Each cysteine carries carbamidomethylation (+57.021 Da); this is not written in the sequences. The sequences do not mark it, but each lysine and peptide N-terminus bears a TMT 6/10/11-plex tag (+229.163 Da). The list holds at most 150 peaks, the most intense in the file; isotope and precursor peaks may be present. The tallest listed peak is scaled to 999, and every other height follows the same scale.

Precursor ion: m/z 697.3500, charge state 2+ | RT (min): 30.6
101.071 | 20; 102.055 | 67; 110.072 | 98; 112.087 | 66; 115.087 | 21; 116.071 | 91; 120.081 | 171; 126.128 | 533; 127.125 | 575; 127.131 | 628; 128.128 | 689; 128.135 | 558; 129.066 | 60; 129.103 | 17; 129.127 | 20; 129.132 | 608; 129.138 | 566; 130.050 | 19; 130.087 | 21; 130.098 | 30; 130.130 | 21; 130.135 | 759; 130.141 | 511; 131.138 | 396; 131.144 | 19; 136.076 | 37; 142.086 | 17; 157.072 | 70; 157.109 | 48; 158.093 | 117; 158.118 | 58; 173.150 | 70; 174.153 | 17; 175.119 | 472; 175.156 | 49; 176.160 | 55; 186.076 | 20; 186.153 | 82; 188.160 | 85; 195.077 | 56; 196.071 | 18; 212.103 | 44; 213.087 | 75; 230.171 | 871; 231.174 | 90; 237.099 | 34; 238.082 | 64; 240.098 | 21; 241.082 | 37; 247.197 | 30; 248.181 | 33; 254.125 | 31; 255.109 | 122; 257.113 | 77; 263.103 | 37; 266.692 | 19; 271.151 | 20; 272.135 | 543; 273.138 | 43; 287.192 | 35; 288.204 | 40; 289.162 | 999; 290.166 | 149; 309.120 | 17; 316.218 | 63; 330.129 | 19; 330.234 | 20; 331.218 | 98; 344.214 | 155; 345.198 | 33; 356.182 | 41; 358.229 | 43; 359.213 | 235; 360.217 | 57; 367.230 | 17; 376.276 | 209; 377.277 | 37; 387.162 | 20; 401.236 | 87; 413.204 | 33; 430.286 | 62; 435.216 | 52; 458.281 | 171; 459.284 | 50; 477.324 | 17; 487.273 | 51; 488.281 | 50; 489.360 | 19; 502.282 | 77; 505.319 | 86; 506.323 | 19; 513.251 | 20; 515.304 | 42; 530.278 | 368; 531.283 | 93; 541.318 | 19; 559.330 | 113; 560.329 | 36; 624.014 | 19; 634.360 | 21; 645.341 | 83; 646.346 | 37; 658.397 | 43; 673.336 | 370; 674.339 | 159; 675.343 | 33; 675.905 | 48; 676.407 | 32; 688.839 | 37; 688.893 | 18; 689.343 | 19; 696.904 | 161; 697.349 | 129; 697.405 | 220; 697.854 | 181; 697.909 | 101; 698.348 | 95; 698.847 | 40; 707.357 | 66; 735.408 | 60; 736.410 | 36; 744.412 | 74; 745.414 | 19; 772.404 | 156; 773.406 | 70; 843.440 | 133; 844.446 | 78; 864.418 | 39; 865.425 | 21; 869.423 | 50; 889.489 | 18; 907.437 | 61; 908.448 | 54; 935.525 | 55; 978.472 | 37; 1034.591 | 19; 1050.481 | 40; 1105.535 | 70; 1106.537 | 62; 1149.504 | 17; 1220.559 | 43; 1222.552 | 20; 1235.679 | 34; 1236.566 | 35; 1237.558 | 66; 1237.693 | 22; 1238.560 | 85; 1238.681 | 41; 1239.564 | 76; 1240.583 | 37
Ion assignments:
m/z 289.16: y(2)+
m/z 230.17: tag ion
m/z 130.14: reporter
m/z 128.13: reporter
m/z 127.13: reporter
m/z 129.13: reporter
m/z 127.13: reporter
m/z 129.14: reporter
m/z 128.14: reporter
m/z 272.14: y(2)-NH3+
m/z 126.13: reporter
m/z 130.14: reporter
m/z 175.12: y(1)+
m/z 131.14: reporter
m/z 673.34: b(4)+
m/z 530.28: b(3)+
m/z 697.85: p++ 13C
m/z 120.08: F immonium
m/z 674.34: b(4)+ 13C
m/z 772.40: b(5)+
m/z 344.21: b(1)+
m/z 290.17: y(2)+ 13C
m/z 843.44: b(6)+
m/z 697.35: p++
m/z 158.09: y(1)-NH3+
m/z 531.28: b(3)+ 13C
m/z 231.17: tag ion 13C
m/z 401.24: b(2)+
m/z 645.34: a(4)+
m/z 844.45: b(6)+ 13C
m/z 502.28: a(3)+
m/z 744.41: a(5)+
m/z 1105.54: b(8)+
m/z 773.41: b(5)+ 13C
m/z 102.06: E immonium
m/z 112.09: R-NH3 immonium
m/z 316.22: a(1)+
m/z 1106.54: b(8)+ 13C
m/z 157.11: y(1)-H2O+
m/z 273.14: y(2)-NH3+ 13C
m/z 1050.48: y(9)+
m/z 864.42: y(7)+
m/z 646.35: a(4)+ 13C
m/z 688.84: p-NH3++
m/z 263.10: internal FD
m/z 675.34: b(4)+ 13C2
m/z 130.13: reporter
m/z 865.43: y(7)+ 13C
m/z 129.13: reporter
m/z 387.16: y(3)-NH3+
m/z 513.25: b(3)-NH3+
m/z 271.15: y(2)-H2O+
m/z 689.34: p-NH3++ 13C
m/z 330.13: internal GEE[Methyl]
m/z 131.14: reporter
m/z 745.41: a(5)+ 13C
Sequence: NGEE[Methyl]VAFDNR
Chance of being right: 90%
Runners-up: none in contention
Chemical formula: C56[13C]4H93N16[15N]O21; Explained intensity: 71%; From protein: Titin (Ttn, A2ASS6); Protein positions: 14558-14567; Species: Mus musculus; Residues the ladder does not order: F7-D8

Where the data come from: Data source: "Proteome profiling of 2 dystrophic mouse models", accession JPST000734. The sample derives from Mus musculus. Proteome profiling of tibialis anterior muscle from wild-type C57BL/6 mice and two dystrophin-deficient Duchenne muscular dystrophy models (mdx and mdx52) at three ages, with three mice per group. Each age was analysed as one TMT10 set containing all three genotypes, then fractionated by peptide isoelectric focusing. The peptides come from proteins digested with trypsin. Instrument and fragmentation method: Q Exactive, HCD.